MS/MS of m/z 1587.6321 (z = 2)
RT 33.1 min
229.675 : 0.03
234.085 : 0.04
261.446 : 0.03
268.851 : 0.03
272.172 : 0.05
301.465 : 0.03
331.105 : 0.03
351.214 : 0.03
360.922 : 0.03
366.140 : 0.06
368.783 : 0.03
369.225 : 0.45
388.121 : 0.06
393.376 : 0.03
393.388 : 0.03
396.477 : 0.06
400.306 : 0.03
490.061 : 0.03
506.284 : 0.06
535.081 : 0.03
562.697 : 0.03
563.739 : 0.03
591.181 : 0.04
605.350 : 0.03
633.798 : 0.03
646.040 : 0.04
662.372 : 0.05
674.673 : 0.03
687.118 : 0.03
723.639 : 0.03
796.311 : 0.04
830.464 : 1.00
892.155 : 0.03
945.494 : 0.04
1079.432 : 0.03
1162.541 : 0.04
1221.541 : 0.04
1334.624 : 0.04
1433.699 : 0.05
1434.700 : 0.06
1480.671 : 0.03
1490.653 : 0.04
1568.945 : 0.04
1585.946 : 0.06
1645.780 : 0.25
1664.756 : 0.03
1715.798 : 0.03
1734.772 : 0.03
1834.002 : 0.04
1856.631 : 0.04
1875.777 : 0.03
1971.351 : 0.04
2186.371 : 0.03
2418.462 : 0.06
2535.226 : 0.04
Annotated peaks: y2 272.172, y3 369.225, y4 506.284, y5 605.350, y6 662.372, y8 830.464, y9 945.494, y11 1162.541, y13 1334.624, y14 1433.699, y16 1645.780, y3-H2O 351.214, b11-H3PO4 1079.432, int(PNS[+79.9663]PD) 591.181, y14 iso1 1434.700
Peptide candidates:
1. AGEPNS[+79.9663]PDAEEANS[+79.9663]PDVTAGC[+57.0215]DPAGVHPPR | 0.90
PTMs: phosphorylation on S6, phosphorylation on S14 and carbamidomethylation on C21
Chemical formula: C123H190N38O55P2S
Precursor error: +1.9 ppm
Bond coverage: 11 of 29
Protein match: RNA cytosine C(5)-methyltransferase NSUN2 (NSUN2, Q08J23)
Location: 738-767
Organism: Homo sapiens
Residues the ladder does not order: A1-S14, P15-D16, T18-A19, G20-C21, P23-A24, P29-R30

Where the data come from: The biological source of the sample is Homo sapiens. Digestion: trypsin. Acquired on Q Exactive HF with CID.